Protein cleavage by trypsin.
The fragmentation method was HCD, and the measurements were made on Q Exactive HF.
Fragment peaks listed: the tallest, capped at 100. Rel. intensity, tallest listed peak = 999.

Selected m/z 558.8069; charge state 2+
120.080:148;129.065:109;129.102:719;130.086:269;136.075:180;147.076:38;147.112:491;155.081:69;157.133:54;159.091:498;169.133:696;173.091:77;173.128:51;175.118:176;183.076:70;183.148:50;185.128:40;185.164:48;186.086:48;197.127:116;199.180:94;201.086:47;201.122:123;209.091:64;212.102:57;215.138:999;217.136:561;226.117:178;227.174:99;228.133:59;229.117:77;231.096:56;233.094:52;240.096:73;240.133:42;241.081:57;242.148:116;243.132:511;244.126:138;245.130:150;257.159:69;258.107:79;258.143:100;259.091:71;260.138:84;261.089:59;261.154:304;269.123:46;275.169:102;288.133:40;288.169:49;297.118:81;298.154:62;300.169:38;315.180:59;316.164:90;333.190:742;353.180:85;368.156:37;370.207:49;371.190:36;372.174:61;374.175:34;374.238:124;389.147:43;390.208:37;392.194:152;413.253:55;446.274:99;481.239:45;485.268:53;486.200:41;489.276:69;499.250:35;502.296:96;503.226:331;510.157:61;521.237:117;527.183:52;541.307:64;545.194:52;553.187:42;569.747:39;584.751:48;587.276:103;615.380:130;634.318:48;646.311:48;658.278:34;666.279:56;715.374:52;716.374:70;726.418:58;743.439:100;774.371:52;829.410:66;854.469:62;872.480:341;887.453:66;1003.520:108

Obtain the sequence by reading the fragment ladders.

Neutral precursor mass: 1115.599 Da, from m/z 558.8069 at charge 2+.

y ladder as read from the C-terminus, with water plus a proton (19.018) as the base:
y1 147.112: +128.094 = K
y2 275.169: +128.057 = Q
y3 374.238: +99.069 = V
y4 502.296: +128.058 = Q
y5 615.380: +113.084 = L/I
y6 743.439: +128.059 = Q
y7 872.480: +129.041 = E
y8 1003.520: +131.040 = M
From the final y ion to the whole peptide (MH+): 113.09 = L/I

b series, read from the N-terminus, beginning at a proton (1.007):
b2 245.130: +244.123 = possibly F + P, or L/I + M
b3 374.175: +129.045 = E

The spectrum matches LMEQLQVQK, whose calculated mass is 1115.601 Da. The ladders do not distinguish L from I.

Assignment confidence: very strong
Peak annotations:
147.112  y1
275.169  y2
374.238  y3
502.296  y4
615.380  y5
743.439  y6
872.480  y7
1003.520  y8
245.130  b2
374.175  b3
129.102  y1-18
130.086  y1-17
257.159  y2-18
258.143  y2-17
485.268  y4-17
726.418  y6-17
854.469  y7-18
217.136  a2
353.180  int(EQL-18)
370.207  int(QLQ)
371.190  int(EQL)
389.147  int(MEQ)
499.250  int(EQLQ)